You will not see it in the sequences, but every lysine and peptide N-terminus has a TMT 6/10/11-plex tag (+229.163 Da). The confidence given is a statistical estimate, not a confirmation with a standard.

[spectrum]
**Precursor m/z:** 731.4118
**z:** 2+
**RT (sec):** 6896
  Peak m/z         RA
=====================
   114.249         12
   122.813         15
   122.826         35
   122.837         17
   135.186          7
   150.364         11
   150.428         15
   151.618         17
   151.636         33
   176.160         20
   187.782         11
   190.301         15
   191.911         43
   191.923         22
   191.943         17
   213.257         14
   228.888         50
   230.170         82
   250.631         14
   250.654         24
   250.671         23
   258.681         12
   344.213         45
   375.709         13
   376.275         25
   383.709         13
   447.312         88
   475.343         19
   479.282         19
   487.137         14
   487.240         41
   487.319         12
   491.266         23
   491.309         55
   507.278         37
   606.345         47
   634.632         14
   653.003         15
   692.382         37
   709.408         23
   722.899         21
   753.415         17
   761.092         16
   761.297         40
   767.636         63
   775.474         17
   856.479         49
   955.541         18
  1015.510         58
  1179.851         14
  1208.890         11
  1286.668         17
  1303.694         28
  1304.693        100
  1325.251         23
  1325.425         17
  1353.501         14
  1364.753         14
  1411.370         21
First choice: NYVFFDAK [99%]
Mods: only the fixed ones
Elemental formula: C65[13C]8H106N12[15N]2O17
Monoisotopic mass: 1460.8069 Da
Error: +1.4 ppm
Intensity explained: 35%
Bonds covered: 6 of 7
Measured neutral mass: 1460.809 Da
Order not shown by the fragments: F5-D6
Annotated peaks:
230.170 tag ion
344.213 b1
376.275 y1
447.312 y2
479.282 a2
507.278 b2
606.345 b3
692.382 y4-NH3
709.408 y4
722.899 precursor-NH3 2+
753.415 b4
856.479 y5
955.541 y6
1015.510 b6

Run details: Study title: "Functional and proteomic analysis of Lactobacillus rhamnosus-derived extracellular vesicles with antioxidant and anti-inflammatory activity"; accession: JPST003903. Source species: Lacticaseibacillus rhamnosus. Recorded for this sample: strain: BS-Pro-8 (KCTC 15876BP); material: bacterial vesicles (extracellular vesicles and cell-derived vesicles, pooled); method: TMT 6-plex, nano-LC C18, Orbitrap Exploris 480; tmt channels: extracellular vesicles and cell-derived vesicles. Peptides were produced with trypsin as the protease. Fragmentation: HCD.